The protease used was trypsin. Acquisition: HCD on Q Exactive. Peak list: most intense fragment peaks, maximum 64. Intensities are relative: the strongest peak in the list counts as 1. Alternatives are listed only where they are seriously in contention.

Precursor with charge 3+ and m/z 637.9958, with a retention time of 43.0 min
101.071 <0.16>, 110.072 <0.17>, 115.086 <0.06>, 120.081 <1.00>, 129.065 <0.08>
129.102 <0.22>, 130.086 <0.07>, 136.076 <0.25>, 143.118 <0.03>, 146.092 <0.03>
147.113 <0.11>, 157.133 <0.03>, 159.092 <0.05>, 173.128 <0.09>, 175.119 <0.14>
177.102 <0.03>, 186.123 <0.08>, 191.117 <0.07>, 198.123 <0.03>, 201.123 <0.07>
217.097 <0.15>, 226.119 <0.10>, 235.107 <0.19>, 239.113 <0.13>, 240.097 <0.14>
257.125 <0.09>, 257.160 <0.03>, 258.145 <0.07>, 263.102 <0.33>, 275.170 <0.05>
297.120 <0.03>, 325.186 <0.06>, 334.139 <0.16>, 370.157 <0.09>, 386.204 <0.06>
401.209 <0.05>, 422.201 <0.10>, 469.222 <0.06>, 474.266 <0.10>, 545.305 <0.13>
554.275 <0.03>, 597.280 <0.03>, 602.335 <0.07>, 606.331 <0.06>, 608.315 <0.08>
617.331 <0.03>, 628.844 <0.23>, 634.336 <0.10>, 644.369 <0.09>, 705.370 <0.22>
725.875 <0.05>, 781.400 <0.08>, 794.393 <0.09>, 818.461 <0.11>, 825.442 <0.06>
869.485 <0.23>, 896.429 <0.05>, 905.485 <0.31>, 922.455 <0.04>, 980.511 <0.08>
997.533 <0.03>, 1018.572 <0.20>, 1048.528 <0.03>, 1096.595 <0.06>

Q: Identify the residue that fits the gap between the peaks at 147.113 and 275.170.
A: A residue mass of 128.059, that of glutamine (Q), matches the observed gap of 128.057.

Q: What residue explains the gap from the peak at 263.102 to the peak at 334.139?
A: Observed 71.037, residue mass 71.037, matched to alanine (A).

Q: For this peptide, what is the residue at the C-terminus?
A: Lysine, i.e. K.

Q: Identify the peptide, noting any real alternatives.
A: FDALTMHVQPQVAAQQK - near certain, 99%

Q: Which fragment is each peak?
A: immonium Q (101.071), immonium H (110.072), immonium F (120.081), y1-H2O (129.102), y1-NH3 (130.086), y1 (147.113), int QP-CO (198.123), int QP (226.119), a2 (235.107), y2-H2O (257.160), y2-NH3 (258.145), b2 (263.102), y2 (275.170), int VQP (325.186), b3 (334.139), y3-NH3 (386.204), int TMHV (469.222), y4 (474.266), y5 (545.305), y11++ (617.331), y6 (644.369), y14-NH3++ (781.400), y15++ (825.442), y8 (869.485), y9-NH3 (980.511), y9 (997.533), y10 (1096.595)
Probably mixed in: QQISLATQMVR, charge 2, m/z 637.85; its peaks: y1 (175.119), b2 (257.125), y5 (634.336), y6 (705.370), y8 (905.485), y9 (1018.572)